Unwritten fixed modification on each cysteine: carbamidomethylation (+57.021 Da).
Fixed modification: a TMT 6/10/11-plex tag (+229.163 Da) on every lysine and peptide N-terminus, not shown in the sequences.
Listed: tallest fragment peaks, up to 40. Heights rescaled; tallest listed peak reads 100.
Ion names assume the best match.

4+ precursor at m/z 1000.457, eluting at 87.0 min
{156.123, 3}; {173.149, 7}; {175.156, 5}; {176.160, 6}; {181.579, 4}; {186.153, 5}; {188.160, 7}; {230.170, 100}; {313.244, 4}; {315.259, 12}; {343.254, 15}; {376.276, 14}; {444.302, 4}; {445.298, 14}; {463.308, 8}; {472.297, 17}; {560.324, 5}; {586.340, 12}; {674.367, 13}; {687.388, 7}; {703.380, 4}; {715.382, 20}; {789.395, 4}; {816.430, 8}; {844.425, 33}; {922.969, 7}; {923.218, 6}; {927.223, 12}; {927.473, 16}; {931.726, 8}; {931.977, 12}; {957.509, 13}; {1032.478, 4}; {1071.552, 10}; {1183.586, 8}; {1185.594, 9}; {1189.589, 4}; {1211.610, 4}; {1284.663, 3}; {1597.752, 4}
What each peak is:
230.170 tag ion
315.259 a1
343.254 b1
376.276 y1
444.302 a2
445.298 y2-H3PO4
472.297 b2
560.324 y3-H3PO4
586.340 b3
674.367 y4-H3PO4
687.388 a4
715.382 b4
789.395 y5-H3PO4
816.430 a5
844.425 b5
957.509 b6
1032.478 y7-H3PO4
1071.552 b7
1185.594 b8
1284.663 b9
1597.752 b12-H3PO4
Potential peptides:
  IENEELNNVES[Phospho]DKYKS[Phospho]ENEDNDS[Phospho]K: low, 55%
  IENEELNNVES[Phospho]DKY[Phospho]KSENEDNDS[Phospho]K: very low, 30%
  IENEELNNVESDKY[Phospho]KS[Phospho]ENEDNDS[Phospho]K: very low, 10%
These differ only in where the modification sits.

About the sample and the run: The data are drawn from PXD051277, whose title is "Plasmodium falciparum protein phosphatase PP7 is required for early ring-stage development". Organism: Plasmodium falciparum 3D7. Digest: trypsin. Recorded with HCD fragmentation (instrument: Orbitrap Eclipse).